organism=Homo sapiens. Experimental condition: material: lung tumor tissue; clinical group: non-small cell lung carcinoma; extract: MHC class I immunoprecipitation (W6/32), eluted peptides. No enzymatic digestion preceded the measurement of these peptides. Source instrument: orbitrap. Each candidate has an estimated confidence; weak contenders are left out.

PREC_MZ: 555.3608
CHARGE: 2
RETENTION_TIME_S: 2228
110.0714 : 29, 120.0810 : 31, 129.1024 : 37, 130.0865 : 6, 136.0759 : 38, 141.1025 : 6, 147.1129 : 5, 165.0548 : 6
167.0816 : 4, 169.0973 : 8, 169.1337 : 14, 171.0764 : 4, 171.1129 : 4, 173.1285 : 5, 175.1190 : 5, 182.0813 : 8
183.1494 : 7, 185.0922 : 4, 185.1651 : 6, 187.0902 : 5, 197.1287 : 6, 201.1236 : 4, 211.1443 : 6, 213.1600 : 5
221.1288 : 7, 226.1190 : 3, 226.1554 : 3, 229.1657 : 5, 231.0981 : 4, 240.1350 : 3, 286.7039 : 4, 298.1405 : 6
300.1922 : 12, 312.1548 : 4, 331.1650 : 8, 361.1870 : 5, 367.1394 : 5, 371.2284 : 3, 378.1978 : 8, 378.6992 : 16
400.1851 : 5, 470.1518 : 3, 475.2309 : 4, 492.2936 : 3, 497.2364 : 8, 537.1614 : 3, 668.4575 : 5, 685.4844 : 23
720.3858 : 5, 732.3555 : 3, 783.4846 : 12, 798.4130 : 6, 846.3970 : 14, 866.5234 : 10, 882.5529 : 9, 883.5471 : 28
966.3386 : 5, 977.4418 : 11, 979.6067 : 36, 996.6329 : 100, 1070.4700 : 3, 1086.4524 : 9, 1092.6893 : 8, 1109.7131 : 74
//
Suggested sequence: IPVDLKRRL
Probability: 99%
Mods: none
Formula: C50H92N16O12
Error: -0.9 ppm
Intensity explained: 38%
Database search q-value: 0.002
Measured neutral mass: 1108.707 Da
Peak annotations:
996.6329: y8
1109.7131: p
979.6067: y8-NH3
685.4844: y5
783.4846: y6-NH3
882.5529: y7-NH3
183.1494: a2
211.1443: b2
668.4575: y5-NH3
286.7039: y4++
312.1548: int PVD